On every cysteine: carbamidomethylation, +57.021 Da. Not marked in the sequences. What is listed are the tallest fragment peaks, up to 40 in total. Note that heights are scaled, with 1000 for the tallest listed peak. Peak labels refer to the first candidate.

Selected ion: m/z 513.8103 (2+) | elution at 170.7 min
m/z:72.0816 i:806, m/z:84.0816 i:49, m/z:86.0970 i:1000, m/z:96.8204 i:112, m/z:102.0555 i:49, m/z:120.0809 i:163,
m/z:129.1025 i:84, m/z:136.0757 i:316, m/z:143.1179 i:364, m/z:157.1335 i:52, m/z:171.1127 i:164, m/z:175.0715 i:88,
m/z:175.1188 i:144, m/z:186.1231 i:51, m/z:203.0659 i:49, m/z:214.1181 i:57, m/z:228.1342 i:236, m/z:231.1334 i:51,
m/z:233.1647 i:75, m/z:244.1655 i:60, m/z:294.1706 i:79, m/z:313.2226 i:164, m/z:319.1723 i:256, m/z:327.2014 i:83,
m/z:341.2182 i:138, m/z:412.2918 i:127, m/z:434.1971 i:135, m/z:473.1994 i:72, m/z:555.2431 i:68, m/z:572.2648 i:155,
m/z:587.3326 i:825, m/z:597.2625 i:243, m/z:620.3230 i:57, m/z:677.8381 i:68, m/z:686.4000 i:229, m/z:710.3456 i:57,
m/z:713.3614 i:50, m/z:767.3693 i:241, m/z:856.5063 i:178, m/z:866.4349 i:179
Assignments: 86.0970: imm. L/I; 587.3326: y5; 72.0816: imm. V; 143.1179: a2; 228.1342: b3; 686.4000: y6; 856.5063: y8; 171.1127: b2; 313.2226: a4; 175.1188: y1; 341.2182: b4; 294.1706: y5++
Peptide: GLGLVPAMLR (99%)
Elemental formula: C46H83N13O11S | Theoretical neutral mass: 1025.6056 Da | Precursor error: +0.5 ppm | Intensity explained: 59% | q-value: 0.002 | Neutral mass: 1025.606 Da | Residues whose order the peaks leave open: G1-L2, P6-L9

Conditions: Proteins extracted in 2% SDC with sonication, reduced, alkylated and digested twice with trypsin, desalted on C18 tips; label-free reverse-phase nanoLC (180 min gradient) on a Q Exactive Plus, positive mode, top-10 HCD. The sample: organism: Synechococcus; treatment: uninfected. Digested with trypsin. Method used for fragmentation: HCD.